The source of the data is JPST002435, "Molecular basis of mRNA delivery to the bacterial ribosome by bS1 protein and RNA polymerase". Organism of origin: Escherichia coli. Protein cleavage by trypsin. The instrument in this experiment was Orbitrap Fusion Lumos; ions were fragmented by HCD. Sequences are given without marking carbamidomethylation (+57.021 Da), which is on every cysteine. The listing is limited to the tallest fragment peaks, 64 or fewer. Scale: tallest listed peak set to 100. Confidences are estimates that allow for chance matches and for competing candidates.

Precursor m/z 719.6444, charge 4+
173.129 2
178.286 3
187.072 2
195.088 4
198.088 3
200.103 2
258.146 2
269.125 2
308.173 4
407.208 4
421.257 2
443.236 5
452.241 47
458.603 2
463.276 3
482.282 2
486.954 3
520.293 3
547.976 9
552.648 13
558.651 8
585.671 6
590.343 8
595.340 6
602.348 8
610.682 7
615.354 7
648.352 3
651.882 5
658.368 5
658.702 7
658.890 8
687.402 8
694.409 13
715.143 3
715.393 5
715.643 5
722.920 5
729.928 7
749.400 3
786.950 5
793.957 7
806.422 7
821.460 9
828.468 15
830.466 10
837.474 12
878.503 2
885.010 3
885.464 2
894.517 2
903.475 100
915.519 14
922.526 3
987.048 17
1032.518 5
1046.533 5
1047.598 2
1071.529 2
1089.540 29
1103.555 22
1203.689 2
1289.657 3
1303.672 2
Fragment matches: 903.475 -> y8, 452.241 -> y8^2+, 1089.540 -> y10, 987.048 -> b20^2+, 828.468 -> b17-18^2+, 694.409 -> b14^2+, 837.474 -> b17^2+, 658.890 -> b13^2+, 602.348 -> b12^2+, 558.651 -> b17^3+, 615.354 -> b19^3+, 658.702 -> b20^3+ iso1, 793.957 -> b16^2+, 729.928 -> b15^2+, 806.422 -> y7, 1032.518 -> y9, 443.236 -> y8-18^2+, 715.643 -> precursor-17^4+ iso1, 715.393 -> precursor-17^4+, 658.368 -> b20^3+, 195.088 -> b2, 308.173 -> b3, 407.208 -> y3, 520.293 -> y4, 486.954 -> b15^3+, 885.010 -> b18-18^2+, 922.526 -> b19^2+, 715.143 -> precursor-18^4+, 648.352 -> y5, 749.400 -> y6, 463.276 -> b14^3+, 1289.657 -> y12, 885.464 -> y8-18, 187.072 -> internal-GE, 200.103 -> internal-AQ, 421.257 -> b4, 1071.529 -> y10-18, 1047.598 -> b10, 258.146 -> internal-SIG, 1203.689 -> b12
First choice: GHIINKGE[+14.0157]AIGVIAAQSIGEPGTQLTMR - 0.75; or GHIINK[+14.0157]GEAIGVIAAQSIGEPGTQLTMR - 0.10; or something unlisted - 0.15
Too few site-determining ions to place the modification firmly.
From protein: DNA-directed RNA polymerase subunit beta' (rpoC, P0A8T8)
Residues: 906-933
Organism: Escherichia coli
Observed mass: 2874.548 Da